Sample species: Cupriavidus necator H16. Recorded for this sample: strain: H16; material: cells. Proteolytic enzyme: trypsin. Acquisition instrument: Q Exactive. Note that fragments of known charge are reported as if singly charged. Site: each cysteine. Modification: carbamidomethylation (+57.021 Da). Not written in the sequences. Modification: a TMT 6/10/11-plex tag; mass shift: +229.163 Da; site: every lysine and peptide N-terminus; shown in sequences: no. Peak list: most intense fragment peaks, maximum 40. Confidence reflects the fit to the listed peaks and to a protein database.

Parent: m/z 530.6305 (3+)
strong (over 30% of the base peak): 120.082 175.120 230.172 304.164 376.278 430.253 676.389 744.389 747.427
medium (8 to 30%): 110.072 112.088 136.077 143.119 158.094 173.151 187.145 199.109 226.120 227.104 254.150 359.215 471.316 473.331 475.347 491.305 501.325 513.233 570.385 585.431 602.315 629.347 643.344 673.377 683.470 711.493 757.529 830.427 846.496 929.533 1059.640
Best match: EAVFAVTIPEER
Confidence: confident
Alternative assignments: nothing close
Elemental formula: C69[13C]4H117N16[15N]O22
Calculated mass: 1588.8664 Da
Precursor error: +2.1 ppm
Matched intensity: 63%
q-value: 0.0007
From protein: L-threonine dehydratase (ilvA, Q0KEJ4)
Protein's organism: Cupriavidus necator
Observed mass: 1588.870 Da
Peak assignments: imm(F) at 120.082, b4 at 676.389, whole tag at 230.172, b5 at 747.427, y1 at 175.120, y2 at 304.164, b2 at 430.253, y6 at 744.389, imm(R-17) at 112.088, y4-17 at 513.233, b1 at 359.215, b7-18 at 929.533, y5 at 643.344, internal PE at 227.104, a3 at 501.325, y1-17 at 158.094, b6 at 846.496, internal PE-28 at 199.109